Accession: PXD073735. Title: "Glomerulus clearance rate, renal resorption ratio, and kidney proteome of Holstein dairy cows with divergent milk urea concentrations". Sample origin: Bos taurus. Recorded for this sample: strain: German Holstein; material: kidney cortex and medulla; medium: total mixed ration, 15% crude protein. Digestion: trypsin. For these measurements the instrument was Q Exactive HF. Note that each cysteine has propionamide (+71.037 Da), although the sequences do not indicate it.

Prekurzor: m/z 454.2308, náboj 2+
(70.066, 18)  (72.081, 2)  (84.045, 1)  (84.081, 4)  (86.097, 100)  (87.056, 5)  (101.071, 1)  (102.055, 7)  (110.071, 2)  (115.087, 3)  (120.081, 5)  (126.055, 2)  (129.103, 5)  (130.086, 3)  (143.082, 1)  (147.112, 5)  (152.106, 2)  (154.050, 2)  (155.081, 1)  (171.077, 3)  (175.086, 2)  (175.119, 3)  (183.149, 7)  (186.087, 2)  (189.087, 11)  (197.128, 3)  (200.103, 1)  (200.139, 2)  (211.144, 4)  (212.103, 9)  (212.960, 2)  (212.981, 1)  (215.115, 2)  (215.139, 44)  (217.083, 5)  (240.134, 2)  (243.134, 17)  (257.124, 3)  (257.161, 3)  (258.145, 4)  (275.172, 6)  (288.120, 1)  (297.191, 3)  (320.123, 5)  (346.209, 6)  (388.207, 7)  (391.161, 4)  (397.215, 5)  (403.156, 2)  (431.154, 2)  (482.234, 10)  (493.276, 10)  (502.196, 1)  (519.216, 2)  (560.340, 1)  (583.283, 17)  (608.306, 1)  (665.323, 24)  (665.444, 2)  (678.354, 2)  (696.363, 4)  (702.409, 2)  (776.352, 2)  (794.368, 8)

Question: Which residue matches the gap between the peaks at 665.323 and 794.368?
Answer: The separation is 129.045, consistent with glutamate (E) at residue mass 129.043.

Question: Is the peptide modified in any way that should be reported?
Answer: No.

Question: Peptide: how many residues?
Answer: Its length is 8 residues.

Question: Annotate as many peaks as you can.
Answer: y1 +K = 147.112; y2 +Q = 275.172; y3 +A = 346.209; y4 +F = 493.276; y5 +D = 608.306; y6 +G = 665.323; y7 +E = 794.368; b2 +LE = 243.134; y1-H2O = 129.103; y1-NH3 = 130.086; y2-H2O = 257.161; y2-NH3 = 258.145; y7-H2O = 776.352; a2 = 215.139; int. AQ = 200.103; int. GDF = 320.123; int. GDFA = 391.161; immonium E-H2O = 84.045; immonium K-NH3 = 84.081; immonium L/I = 86.097; immonium Q = 101.071; immonium E = 102.055; immonium F = 120.081

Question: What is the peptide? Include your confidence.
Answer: LEGDFAQK (firm)

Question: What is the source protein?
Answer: Deoxyribonuclease-2-alpha (DNASE2, P56541), residues 189 to 196.

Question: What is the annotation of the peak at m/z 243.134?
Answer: The peak at m/z 243.134 comes from b2, that is, the first 2 residues (LE), charge 1+.

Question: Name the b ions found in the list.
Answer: b2.

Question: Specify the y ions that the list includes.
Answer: y1, y2, y3, y4, y5, y6 and y7.